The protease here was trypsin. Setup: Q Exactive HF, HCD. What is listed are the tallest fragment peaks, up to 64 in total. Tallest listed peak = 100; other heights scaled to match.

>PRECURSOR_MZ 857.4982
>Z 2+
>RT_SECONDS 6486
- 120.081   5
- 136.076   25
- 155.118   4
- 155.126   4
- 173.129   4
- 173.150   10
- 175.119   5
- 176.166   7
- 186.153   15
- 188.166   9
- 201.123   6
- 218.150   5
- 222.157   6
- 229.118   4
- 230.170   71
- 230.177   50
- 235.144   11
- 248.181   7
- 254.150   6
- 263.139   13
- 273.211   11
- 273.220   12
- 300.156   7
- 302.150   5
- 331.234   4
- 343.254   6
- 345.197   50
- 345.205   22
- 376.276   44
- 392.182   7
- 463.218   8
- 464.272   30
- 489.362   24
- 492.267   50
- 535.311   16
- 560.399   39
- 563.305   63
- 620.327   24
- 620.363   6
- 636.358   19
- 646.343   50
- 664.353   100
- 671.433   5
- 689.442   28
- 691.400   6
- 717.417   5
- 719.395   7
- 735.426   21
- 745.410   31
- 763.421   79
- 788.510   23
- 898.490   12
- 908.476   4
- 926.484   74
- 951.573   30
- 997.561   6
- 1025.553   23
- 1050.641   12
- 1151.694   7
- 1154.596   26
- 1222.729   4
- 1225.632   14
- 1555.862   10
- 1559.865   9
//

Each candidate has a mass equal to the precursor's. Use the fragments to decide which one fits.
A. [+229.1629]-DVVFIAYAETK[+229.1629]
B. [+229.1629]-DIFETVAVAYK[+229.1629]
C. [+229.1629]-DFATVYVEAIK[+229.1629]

C, sequence [+229.1629]-DFATVYVEAIK[+229.1629].

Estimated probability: 99%
Labelled peaks: 664.353 is b4; 763.421 is b5; 926.484 is b6; 230.170 is whole tag; 563.305 is b3; 492.267 is b2; 345.197 is b1; 646.343 is b4-H2O; 376.276 is y1; 560.399 is y3; 745.410 is b5-H2O; 464.272 is a2; 951.573 is y6; 689.442 is y4; 1154.596 is b8; 136.076 is imm(Y); 489.362 is y2; 788.510 is y5; 1025.553 is b7; 735.426 is a5; 636.358 is a4; 535.311 is a3; 1225.632 is b9; 263.139 is int VY; 898.490 is a6; 1050.641 is y7; 235.144 is int VY-CO; 463.218 is int YVEA; 300.156 is int VEA; 392.182 is int YVE; 1151.694 is y8; 201.123 is int TV; 997.561 is a7; 120.081 is imm(F); 671.433 is y4-H2O; 1222.729 is y9; 908.476 is b6-H2O; 229.118 is int VE; 173.129 is int TV-CO